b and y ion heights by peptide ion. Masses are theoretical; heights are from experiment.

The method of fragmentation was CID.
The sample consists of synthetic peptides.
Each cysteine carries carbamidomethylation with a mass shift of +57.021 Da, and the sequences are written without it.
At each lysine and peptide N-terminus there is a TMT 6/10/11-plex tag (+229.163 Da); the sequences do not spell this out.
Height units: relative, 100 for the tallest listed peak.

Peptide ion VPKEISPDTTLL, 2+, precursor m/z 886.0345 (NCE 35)
329.24 ... 17.0 b1+,
556.86 ... 14.0 b6++,
605.38 ... 1.0 b7++,
659.36 ... 7.0 y6+,
662.90 ... 100.0 b8++,
673.39 ... 1.0 y10++,
713.42 ... 20.0 b9++,
721.92 ... 5.0 y11++,
746.39 ... 12.0 y7+,
763.95 ... 51.0 b10++,
783.55 ... 3.0 b3+,
820.49 ... 53.0 b11++,
859.48 ... 2.0 y8+,
912.59 ... 7.0 b4+,
1025.68 ... 11.0 b5+,
1112.71 ... 18.0 b6+,
1324.79 ... 2.0 b8+,
1425.84 ... 2.0 b9+,
1442.83 ... 31.0 y11+

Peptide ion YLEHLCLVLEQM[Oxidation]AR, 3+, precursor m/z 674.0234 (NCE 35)
246.16 ... 3.3 y2+,
386.71 ... 65.0 b4++,
393.19 ... 6.7 y3+,
431.73 ... 1.7 y7++,
443.26 ... 18.3 b5++,
488.27 ... 3.3 y8++,
506.32 ... 6.7 b2+,
521.25 ... 18.3 y4+,
523.27 ... 100.0 b6++,
568.28 ... 5.0 y9++,
579.81 ... 63.3 b7++,
624.83 ... 6.7 y10++,
629.35 ... 78.3 b8++,
635.36 ... 33.3 b3+,
650.29 ... 36.7 y5+,
685.89 ... 10.0 b9++,
693.36 ... 3.3 y11++,
750.41 ... 21.7 b10++,
757.88 ... 3.3 y12++,
763.38 ... 63.3 y6+,
772.42 ... 41.7 b4+,
814.42 ... 8.3 y13++,
862.45 ... 41.7 y7+,
885.50 ... 13.3 b5+,
887.96 ... 8.3 b12++,
923.48 ... 11.7 b13++,
975.53 ... 20.0 y8+,
1135.56 ... 18.3 y9+,
1248.64 ... 1.7 y10+

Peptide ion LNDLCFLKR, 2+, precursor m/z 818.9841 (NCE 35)
343.25 ... 12.0 b1+,
457.30 ... 9.0 b2+,
532.38 ... 4.0 y2+,
533.33 ... 54.0 y6++,
572.32 ... 100.0 b3+,
590.84 ... 9.0 y7++,
645.46 ... 5.0 y3+,
647.86 ... 6.0 y8++,
685.41 ... 9.0 b4+,
731.93 ... 29.0 b8++,
792.53 ... 10.0 y4+,
845.44 ... 5.0 b5+,
952.56 ... 9.0 y5+,
992.51 ... 5.0 b6+,
1065.64 ... 90.0 y6+,
1105.59 ... 5.0 b7+,
1180.67 ... 14.0 y7+,
1294.71 ... 17.0 y8+,
1462.85 ... 22.0 b8+

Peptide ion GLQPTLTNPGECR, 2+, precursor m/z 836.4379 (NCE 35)
287.19 ... 10.0 b1+,
335.15 ... 16.0 y2+,
400.28 ... 25.0 b2+,
417.18 ... 8.0 y7++,
464.19 ... 2.0 y3+,
528.33 ... 61.0 b3+,
618.27 ... 23.0 y5+,
625.39 ... 1.0 b4+,
726.43 ... 10.0 b5+,
732.31 ... 9.0 y6+,
839.52 ... 4.0 b6+,
940.57 ... 12.0 b7+,
946.44 ... 6.0 y8+,
1047.49 ... 4.0 y9+,
1054.61 ... 37.0 b8+,
1144.54 ... 100.0 y10+,
1208.68 ... 3.0 b10+,
1272.60 ... 11.0 y11+,
1337.73 ... 17.0 b11+,
1385.68 ... 5.0 y12+,
1497.76 ... 4.0 b12+

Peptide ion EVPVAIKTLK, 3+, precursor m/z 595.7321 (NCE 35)
188.64 ... 2.0 y1++,
359.21 ... 50.0 b1+,
376.28 ... 24.0 y1+,
458.28 ... 51.0 b2+,
474.34 ... 21.0 y4++,
489.36 ... 13.0 y2+,
530.88 ... 14.0 y5++,
555.33 ... 3.0 b3+,
566.40 ... 26.0 y6++,
598.39 ... 1.0 b7++,
615.93 ... 5.0 y7++,
648.92 ... 16.0 b8++,
654.40 ... 10.0 b4+,
664.46 ... 100.0 y8++,
705.46 ... 19.0 b9++,
713.99 ... 57.0 y9++,
725.44 ... 16.0 b5+,
838.52 ... 8.0 b6+,
947.67 ... 7.0 y4+,
1060.75 ... 2.0 y5+,
1131.79 ... 2.0 y6+

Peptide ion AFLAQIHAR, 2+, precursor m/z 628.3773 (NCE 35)
246.16 ... 11.1 y2+,
248.65 ... 11.1 y4++,
301.21 ... 55.6 b1+,
312.68 ... 1.9 y5++,
348.20 ... 3.7 y6++,
383.21 ... 13.0 y3+,
404.74 ... 1.9 y7++,
448.28 ... 53.7 b2+,
478.28 ... 5.6 y8++,
496.30 ... 18.5 y4+,
505.80 ... 68.5 b7++,
541.32 ... 59.3 b8++,
561.36 ... 53.7 b3+,
624.36 ... 7.4 y5+,
632.40 ... 11.1 b4+,
695.39 ... 68.5 y6+,
760.46 ... 81.5 b5+,
808.48 ... 53.7 y7+,
873.54 ... 85.2 b6+,
955.55 ... 100.0 y8+,
1010.60 ... 29.6 b7+,
1081.64 ... 48.1 b8+

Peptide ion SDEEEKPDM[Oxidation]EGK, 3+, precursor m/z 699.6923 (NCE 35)
317.20 ... 5.4 b1+,
376.28 ... 3.3 y1+,
432.23 ... 77.2 b2+,
433.30 ... 37.0 y2+,
461.23 ... 3.3 y6++,
561.27 ... 17.4 b3+,
562.34 ... 7.6 y3+,
588.81 ... 100.0 b6++,
637.34 ... 6.5 b7++,
639.86 ... 22.8 y7++,
690.31 ... 30.4 b4+,
694.85 ... 1.1 b8++,
709.38 ... 33.7 y4+,
768.37 ... 14.1 b9++,
768.90 ... 4.3 y9++,
819.36 ... 32.6 b5+,
824.40 ... 18.5 y5+,
832.89 ... 55.4 b10++,
861.40 ... 5.4 b11++,
890.94 ... 4.3 y11++,
921.45 ... 19.6 y6+,
1176.61 ... 4.3 b6+,
1388.69 ... 1.1 b8+

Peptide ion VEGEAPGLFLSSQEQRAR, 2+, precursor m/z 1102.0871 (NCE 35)
329.24 ... 6.3 b1+,
458.28 ... 25.3 b2+,
515.30 ... 13.7 b3+,
530.32 ... 23.2 y4+,
611.32 ... 1.1 y10++,
644.35 ... 88.4 b4+,
659.36 ... 3.2 y5+,
696.37 ... 2.1 y12++,
715.38 ... 62.1 b5+,
744.90 ... 10.5 y13++,
780.42 ... 69.5 y14++,
787.42 ... 4.2 y6+,
812.44 ... 5.3 b6+,
844.94 ... 2.1 y15++,
869.46 ... 10.5 b7+,
873.45 ... 100.0 y16++,
874.45 ... 58.9 y7+,
937.97 ... 7.4 y17++,
961.48 ... 7.4 y8+,
979.51 ... 16.8 b16++,
982.54 ... 20.0 b8+,
1015.03 ... 32.6 b17++,
1074.57 ... 11.6 y9+,
1129.61 ... 15.8 b9+,
1221.63 ... 6.3 y10+,
1242.69 ... 14.7 b10+,
1329.73 ... 8.4 b11+,
1334.72 ... 4.2 y11+,
1391.74 ... 3.2 y12+,
1416.76 ... 4.2 b12+,
1488.79 ... 30.5 y13+,
1544.82 ... 7.4 b13+,
1559.83 ... 44.2 y14+,
1673.86 ... 35.8 b14+,
1688.87 ... 1.1 y15+,
1745.89 ... 13.7 y16+,
1801.92 ... 3.2 b15+,
1874.94 ... 3.2 y17+,
1958.02 ... 6.3 b16+